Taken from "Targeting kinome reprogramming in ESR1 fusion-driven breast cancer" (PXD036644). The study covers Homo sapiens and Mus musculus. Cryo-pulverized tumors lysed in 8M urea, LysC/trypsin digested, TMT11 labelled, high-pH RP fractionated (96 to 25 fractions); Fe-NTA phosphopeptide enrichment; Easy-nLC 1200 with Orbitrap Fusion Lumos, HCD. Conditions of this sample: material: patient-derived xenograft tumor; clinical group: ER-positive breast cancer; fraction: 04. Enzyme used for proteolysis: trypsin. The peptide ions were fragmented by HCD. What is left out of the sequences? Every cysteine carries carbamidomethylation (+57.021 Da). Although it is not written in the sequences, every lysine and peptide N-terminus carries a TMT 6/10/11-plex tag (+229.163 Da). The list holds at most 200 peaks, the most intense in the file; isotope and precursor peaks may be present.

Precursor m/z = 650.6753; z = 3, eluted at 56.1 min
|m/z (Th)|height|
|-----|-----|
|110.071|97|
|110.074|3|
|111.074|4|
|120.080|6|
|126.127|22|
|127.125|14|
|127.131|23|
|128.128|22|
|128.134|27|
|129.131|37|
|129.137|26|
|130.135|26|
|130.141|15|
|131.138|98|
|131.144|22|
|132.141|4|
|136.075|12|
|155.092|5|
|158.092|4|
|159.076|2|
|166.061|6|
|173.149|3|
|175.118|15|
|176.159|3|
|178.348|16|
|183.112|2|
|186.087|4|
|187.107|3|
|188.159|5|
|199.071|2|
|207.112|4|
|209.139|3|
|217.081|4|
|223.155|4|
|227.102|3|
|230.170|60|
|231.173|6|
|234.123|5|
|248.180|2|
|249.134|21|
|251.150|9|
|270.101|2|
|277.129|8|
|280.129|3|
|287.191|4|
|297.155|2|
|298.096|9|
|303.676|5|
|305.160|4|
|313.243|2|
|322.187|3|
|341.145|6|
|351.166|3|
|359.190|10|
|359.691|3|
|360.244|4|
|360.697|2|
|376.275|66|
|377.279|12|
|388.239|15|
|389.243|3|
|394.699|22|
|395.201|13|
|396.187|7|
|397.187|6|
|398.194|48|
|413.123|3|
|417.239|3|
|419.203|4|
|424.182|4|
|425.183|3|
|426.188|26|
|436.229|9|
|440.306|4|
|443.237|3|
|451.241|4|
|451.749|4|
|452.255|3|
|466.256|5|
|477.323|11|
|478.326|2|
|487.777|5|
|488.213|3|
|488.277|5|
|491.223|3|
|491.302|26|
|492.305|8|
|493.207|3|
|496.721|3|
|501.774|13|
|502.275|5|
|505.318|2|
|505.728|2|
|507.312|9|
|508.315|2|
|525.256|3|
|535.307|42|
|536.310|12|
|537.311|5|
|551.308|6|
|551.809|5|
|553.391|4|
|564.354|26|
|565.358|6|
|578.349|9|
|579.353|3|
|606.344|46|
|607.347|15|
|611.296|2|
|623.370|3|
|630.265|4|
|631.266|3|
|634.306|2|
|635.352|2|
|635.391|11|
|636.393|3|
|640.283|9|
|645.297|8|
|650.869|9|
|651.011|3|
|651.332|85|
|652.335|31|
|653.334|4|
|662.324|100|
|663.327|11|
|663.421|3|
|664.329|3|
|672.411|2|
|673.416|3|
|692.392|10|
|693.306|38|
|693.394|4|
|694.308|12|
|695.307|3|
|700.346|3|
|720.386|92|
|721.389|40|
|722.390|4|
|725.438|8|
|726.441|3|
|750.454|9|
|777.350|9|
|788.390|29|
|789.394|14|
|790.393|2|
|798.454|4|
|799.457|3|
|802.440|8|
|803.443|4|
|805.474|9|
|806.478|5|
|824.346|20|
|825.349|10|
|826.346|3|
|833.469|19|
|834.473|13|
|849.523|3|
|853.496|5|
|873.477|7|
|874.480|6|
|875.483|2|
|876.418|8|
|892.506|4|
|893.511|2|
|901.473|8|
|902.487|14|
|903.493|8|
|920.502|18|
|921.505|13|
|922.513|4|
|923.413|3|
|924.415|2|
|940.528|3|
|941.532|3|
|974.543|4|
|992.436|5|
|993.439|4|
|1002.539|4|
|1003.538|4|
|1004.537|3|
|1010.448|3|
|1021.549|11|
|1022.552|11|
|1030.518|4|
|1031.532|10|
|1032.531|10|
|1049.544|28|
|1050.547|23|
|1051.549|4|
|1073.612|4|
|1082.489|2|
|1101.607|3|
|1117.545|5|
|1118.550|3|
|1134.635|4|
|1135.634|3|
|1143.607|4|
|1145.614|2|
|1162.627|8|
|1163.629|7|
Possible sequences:
1. GTFANLSELHCDK [secure]
Mods: only the fixed ones | Precursor error: -2.1 ppm | Matched intensity: 59% | Bonds covered: 11 of 12 | From protein: Beta-globin (Hbbt1, A8DUQ1) | Precursor neutral mass: 1949.004 Da
Labelled peaks:
ion	m/z
y1	376.275
y2	491.302
y4	788.390
y4++	394.699
y5	901.473
y5++	451.241
y6	1030.518
y7	1117.545
b1	287.191
b2	388.239
b3	535.307
b4	606.344
b5	720.386
b6	833.469
b7	920.502
b8	1049.544
b9	1162.627
y3-NH3	634.306
b7-H2O	902.487
b8-H2O	1031.532
a2	360.244
a3	507.312
a4	578.349
a5	692.392
a6	805.474
a7	892.506
a8	1021.549
a9	1134.635
int. AN-CO	158.092
int. AN	186.087
int. SE-H2O	199.071
int. SE	217.081
int. LH-CO	223.155
int. LH	251.150
int. HC-CO	270.101
int. HC	298.096
int. HCD	413.123
imm. H	110.071
imm. F	120.080
whole tag	230.170
reporter ion	126.127
reporter ion	127.125
reporter ion	127.131
reporter ion	128.128
reporter ion	128.134
reporter ion	129.131
reporter ion	129.137
reporter ion	130.135
reporter ion	130.141
reporter ion	131.138
reporter ion	131.144
imm. H 13C	111.074
reporter ion 13C	132.141
whole tag 13C	231.173
y1 13C	377.279
b2 13C	389.243
y4++ 13C	395.201
y2 13C	492.305
a3 13C	508.315
b3 13C	536.310
b3 13C2	537.311
a4 13C	579.353
b4 13C	607.347
a5 13C	693.394
b5 13C	721.389
b5 13C2	722.390
y4 13C	789.394
y4 13C2	790.393
a6 13C	806.478
b6 13C	834.473
a7 13C	893.511
b7-H2O 13C	903.493
b7 13C	921.505
b7 13C2	922.513
a8 13C	1022.552
b8-H2O 13C	1032.531
b8 13C	1050.547
b8 13C2	1051.549
y7 13C	1118.550
a9 13C	1135.634
b9 13C	1163.629
Further peaks fit a co-eluting peptide: SREDLTAVVSVSTK, charge 3, m/z 650.71; its peaks: y2 477.323, y3 564.354, y4 663.421, y5 750.454, y6 849.523, b7 1002.539, b8 1101.607